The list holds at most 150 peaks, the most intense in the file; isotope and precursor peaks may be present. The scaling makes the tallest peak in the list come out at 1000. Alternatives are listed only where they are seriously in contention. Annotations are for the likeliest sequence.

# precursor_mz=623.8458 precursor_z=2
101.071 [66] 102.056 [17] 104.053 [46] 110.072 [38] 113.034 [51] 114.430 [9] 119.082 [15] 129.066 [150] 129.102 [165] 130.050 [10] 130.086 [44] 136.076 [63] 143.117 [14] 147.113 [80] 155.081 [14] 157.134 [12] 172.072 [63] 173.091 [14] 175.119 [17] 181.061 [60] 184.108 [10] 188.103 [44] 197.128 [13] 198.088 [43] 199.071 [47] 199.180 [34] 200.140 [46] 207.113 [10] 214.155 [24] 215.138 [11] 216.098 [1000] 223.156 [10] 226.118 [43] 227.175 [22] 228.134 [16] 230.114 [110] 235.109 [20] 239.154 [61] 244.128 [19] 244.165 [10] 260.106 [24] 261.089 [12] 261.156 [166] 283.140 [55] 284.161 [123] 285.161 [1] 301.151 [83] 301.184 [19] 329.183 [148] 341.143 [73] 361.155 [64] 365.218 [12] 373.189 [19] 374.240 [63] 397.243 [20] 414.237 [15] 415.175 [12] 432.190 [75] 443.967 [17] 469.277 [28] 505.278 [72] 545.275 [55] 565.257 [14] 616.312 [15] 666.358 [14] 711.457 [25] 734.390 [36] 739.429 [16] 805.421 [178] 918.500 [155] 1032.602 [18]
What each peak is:
ion	m/z
b2+	216.098
y7+	805.421
y2+	261.156
y1-H2O+	129.102
y8+	918.500
b3+	329.183
int TQ	230.114
int ATQ	301.151
y1+	147.113
int ATQM	432.190
y4+	505.278
immonium Q	101.071
int TQM	361.155
y3+	374.240
int ATQ-H2O	283.140
b2-NH3+	199.071
immonium M	104.053
int NI-CO	200.140
a2+	188.103
y1-NH3+	130.086
b2-H2O+	198.088
y6+	734.390
int IL-CO	199.180
int QM	260.106
int IL	227.175
y2-NH3+	244.128
a3+	301.184
int QMI	373.189
int NI	228.134
y5-NH3+	616.312
int LATQ	414.237
int AT-H2O	155.081
int AT	173.091
Assignment: TNILATQMINK (secure, 99%)
Mods: none
Formula: C53H95N15O17S
Share of listed intensity explained: 72%
Backbone bonds with an ion: 8 of 10
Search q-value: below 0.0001
Precursor neutral mass: 1245.677 Da

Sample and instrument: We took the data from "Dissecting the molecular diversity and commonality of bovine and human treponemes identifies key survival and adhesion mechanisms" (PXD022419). Recorded for this sample: material: cell pellet. The peptides result from digestion with trypsin. Instrument of acquisition: Q Exactive.